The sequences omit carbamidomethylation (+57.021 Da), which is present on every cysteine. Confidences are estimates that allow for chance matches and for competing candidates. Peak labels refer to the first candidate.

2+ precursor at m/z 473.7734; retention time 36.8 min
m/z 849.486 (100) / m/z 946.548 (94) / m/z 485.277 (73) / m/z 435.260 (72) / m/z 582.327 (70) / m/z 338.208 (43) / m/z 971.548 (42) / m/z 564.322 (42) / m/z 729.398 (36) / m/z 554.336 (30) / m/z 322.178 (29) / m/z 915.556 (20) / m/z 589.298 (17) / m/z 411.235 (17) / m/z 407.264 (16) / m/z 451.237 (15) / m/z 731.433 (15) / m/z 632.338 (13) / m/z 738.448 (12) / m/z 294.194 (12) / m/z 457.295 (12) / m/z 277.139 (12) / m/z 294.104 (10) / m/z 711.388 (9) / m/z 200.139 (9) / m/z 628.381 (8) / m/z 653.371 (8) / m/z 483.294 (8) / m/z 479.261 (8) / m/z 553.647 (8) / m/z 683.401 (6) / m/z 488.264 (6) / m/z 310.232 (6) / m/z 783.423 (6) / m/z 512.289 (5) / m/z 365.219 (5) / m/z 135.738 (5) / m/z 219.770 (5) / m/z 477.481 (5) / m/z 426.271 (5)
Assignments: 200.14 = y2-H2O, 365.22 = y3, 479.26 = y4, 554.34 = a6, 564.32 = b6-H2O, 582.33 = b6, 711.39 = b7-H2O, 729.40 = b7, 849.49 = y8
Interpretation: PGLSINFAK (confidence 75%) / PAQALTFAK (confidence 20%)
Another sequence also explains some of the peaks.

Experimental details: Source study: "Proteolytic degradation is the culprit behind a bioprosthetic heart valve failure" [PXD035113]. Derived from Homo sapiens. The enzyme used for digestion was trypsin. Instrument of acquisition: maXis.